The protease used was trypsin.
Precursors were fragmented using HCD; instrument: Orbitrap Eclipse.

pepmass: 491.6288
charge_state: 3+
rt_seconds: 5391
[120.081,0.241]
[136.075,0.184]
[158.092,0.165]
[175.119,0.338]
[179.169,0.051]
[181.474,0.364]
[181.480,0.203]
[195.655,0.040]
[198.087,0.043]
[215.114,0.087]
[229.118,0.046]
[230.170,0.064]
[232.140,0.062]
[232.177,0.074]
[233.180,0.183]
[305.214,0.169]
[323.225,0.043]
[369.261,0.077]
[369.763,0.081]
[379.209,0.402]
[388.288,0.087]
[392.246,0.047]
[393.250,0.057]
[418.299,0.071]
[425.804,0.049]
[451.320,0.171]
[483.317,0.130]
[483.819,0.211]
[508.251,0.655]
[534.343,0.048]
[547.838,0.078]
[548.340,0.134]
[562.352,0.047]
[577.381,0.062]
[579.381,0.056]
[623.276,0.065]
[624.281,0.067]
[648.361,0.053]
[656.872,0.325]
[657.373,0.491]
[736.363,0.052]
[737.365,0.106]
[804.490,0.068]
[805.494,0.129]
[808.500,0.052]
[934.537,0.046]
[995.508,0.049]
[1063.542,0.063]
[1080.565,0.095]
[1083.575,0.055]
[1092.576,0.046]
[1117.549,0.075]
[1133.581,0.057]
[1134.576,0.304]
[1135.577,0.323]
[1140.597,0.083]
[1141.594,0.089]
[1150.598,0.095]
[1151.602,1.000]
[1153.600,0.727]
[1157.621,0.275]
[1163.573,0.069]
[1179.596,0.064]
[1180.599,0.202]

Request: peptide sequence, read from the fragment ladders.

Precursor m/z = 491.6288, charge = 3+, neutral mass = 1471.865 Da.

y series from the C-terminal end, starting value H2O + H+ (19.018):
y1 175.119: +156.101 = R
y2 232.140: +57.021 = G
y3 379.209: +147.069 = F
y4 508.251: +129.042 = E
y5 623.276: +115.025 = D
y6 736.363: +113.087 = L/I
Subtract the last y ion from the whole peptide (MH+): 736.51 = K(+304.21) with the terminal +304.21

Calculated mass 1471.864 Da; matched peptide (+304.21)-K(+304.21)LDEFGR. The masses do not tell L from I, so that choice is not read from the ladders.

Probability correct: 0.99
Ion assignments: 175.12 is y1, 232.14 is y2, 379.21 is y3, 508.25 is y4, 623.28 is y5, 736.36 is y6, 369.26 is b1²⁺, 425.80 is b2²⁺, 483.32 is b3²⁺, 547.84 is b4²⁺, 158.09 is y1-NH3, 215.11 is y2-NH3, 120.08 is imm F, 305.21 is tag ion